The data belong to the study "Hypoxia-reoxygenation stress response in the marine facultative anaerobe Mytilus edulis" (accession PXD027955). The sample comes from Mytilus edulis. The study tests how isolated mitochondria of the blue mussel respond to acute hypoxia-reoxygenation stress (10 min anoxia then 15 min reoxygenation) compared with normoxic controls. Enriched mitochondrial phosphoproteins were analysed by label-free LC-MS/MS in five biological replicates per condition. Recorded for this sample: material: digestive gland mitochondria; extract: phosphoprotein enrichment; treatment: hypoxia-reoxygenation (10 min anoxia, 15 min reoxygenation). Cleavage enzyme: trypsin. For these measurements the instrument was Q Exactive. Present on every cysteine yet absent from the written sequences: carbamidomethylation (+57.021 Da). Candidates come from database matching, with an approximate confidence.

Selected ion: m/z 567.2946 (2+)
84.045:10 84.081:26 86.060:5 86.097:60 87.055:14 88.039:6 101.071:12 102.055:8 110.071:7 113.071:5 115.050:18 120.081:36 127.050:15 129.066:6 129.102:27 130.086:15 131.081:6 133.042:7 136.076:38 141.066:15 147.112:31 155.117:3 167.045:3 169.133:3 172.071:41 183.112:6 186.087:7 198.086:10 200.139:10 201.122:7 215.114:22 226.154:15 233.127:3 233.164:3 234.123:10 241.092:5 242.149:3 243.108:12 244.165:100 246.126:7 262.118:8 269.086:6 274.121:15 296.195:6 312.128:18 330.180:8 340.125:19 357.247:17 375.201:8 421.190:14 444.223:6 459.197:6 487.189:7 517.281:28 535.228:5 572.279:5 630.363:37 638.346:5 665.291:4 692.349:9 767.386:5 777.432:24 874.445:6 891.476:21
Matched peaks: 147.11 y1 +K, 244.17 y2 +P, 357.25 y3 +L, 517.28 y4 +C, 630.36 y5 +L, 777.43 y6 +F, 891.48 y7 +N, 115.05 b2 +GG, 172.07 b3 +G, 243.11 b4 +A, 129.10 y1-H2O, 130.09 y1-NH3, 226.15 y2-H2O, 874.45 y7-NH3, 340.13 b5-NH3, 487.19 b6-NH3, 87.06 a2, 215.11 a4, 101.07 int GA-CO, 129.07 int GA, 186.09 int AN, 234.12 int NF-CO, 246.13 int LC-CO, 262.12 int NF, 274.12 int LC, 375.20 int NFL, 421.19 int FLC, 84.08 imm K-NH3, 86.10 imm L/I, 120.08 imm F, 133.04 imm C(cam)
Best hit: GGGANFLCLPK
Probability correct: 99%
Chemical formula: C50H80N14O14S
Bond coverage: 9 of 10
Observed mass: 1132.575 Da
Residues whose order the peaks leave open: none